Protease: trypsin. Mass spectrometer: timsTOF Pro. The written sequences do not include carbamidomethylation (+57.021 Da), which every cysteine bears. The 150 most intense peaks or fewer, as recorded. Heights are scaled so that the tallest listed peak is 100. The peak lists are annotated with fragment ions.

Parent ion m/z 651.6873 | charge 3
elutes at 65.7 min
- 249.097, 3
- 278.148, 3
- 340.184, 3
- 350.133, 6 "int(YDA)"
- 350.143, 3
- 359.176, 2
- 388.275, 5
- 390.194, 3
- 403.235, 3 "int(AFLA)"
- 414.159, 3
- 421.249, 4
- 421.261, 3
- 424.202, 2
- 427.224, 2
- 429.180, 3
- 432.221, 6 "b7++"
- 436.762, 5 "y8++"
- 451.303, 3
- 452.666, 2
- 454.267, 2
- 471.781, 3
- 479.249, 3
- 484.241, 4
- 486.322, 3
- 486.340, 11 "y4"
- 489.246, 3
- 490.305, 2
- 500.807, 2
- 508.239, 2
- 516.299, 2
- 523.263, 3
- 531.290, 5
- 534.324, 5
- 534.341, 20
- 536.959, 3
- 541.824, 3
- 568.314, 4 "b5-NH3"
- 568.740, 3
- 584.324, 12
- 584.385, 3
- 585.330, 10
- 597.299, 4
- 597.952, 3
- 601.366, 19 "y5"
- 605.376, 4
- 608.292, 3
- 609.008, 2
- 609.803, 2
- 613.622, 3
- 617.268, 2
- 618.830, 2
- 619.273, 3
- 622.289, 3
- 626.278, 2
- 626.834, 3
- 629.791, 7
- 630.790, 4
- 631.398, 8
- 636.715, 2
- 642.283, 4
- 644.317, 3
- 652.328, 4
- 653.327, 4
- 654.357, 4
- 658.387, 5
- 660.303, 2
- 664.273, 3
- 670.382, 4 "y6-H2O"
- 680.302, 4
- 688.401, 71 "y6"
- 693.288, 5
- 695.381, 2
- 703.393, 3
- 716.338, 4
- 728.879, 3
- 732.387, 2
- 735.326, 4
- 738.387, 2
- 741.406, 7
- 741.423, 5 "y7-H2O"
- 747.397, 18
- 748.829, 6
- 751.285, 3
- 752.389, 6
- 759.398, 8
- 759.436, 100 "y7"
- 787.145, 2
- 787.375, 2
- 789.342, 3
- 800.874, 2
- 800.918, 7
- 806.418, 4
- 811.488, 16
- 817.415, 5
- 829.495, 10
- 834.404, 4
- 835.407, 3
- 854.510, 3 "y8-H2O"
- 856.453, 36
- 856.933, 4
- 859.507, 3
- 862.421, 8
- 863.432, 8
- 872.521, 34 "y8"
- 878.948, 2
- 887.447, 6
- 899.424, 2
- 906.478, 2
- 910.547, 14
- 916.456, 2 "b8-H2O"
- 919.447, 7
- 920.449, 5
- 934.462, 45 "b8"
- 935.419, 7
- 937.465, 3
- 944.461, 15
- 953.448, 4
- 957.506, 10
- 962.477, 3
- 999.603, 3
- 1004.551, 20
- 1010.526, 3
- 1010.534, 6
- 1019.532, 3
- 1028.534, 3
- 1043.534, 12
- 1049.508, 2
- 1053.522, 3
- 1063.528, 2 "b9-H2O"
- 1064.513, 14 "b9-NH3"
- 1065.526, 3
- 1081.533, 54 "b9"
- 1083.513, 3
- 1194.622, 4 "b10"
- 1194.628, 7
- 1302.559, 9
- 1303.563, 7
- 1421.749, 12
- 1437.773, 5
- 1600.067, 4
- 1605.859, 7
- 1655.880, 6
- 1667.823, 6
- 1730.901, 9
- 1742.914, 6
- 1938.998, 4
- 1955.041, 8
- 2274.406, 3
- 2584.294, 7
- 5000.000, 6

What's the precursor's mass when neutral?
With 1.00728 as the proton mass, (m/z − 1.00728) × 3 = 1952.040 Da.

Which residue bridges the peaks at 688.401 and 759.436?
The observed gap, 71.035, agrees with the residue mass of alanine (A), 71.037.

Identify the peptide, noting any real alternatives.
KLSQQYDAFLASDVVIR - secure, 99%